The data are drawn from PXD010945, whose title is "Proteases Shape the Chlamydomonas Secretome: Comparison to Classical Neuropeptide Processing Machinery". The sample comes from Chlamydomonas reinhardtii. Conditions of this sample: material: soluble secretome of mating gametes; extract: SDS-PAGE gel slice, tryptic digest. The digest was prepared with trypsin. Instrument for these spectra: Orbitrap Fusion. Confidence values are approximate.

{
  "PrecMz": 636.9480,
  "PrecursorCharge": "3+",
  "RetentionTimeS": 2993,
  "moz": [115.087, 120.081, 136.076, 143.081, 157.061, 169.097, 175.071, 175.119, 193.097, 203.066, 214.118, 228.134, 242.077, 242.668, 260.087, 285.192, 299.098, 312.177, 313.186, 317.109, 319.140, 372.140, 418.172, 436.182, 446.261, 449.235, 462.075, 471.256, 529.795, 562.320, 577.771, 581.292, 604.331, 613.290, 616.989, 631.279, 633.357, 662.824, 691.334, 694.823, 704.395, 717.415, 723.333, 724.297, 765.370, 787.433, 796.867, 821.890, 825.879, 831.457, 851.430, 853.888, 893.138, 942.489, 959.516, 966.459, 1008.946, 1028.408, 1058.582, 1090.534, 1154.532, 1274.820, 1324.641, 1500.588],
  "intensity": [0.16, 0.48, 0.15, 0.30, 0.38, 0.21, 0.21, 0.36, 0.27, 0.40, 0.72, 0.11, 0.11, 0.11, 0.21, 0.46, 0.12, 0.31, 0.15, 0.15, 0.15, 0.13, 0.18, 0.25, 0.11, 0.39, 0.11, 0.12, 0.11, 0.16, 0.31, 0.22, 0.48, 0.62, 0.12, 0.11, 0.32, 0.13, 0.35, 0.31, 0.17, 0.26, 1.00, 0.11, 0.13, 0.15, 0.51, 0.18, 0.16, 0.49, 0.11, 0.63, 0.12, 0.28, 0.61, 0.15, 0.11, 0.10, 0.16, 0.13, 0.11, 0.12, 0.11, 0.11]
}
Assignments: y(1) = 175.12, y(2) = 312.18, y(3) = 449.24, y(4) = 562.32, y(5) = 633.36, y(6) = 704.40, y(7) = 851.43, y(8) = 966.46, y(10) = 1154.53, y(10)(2+) = 577.77, y(11)(2+) = 613.29, y(12)(2+) = 694.82, y(13)(2+) = 723.33, y(14)(2+) = 796.87, y(16)(2+) = 853.89, b(2) = 203.07, b(3) = 260.09, b(4) = 317.11, y(7)-CH4SO = 787.43, y(10)-CH4SO = 1090.53, y(11)-CH4SO(2+) = 581.29, y(12)-CH4SO = 1324.64, y(12)-CH4SO(2+) = 662.82, y(13)-CH4SO(2+) = 691.33, y(16)-CH4SO(2+) = 821.89, b(3)-H2O = 242.08, b(4)-H2O = 299.10, a(2) = 175.07, AA-CO internal = 115.09, AA internal = 143.08, GGFG internal = 319.14, imm F = 120.08, imm Y = 136.08
Top hit: SDGGFGYASTDM[Oxidation]AALHHR - secure, 99%
Mods: oxidation on M12; Chemical formula: C80H117N25O28S; Monoisotopic mass: 1907.8221 Da; Intensity explained: 57%; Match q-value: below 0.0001; Protein: arginine--tRNA ligase (CHLRE_03g143887v5, A0A2K3DV46); Species: Chlamydomonas reinhardtii; Precursor neutral mass: 1907.822 Da; Residues the ladder does not order: S1-D2, S9-T10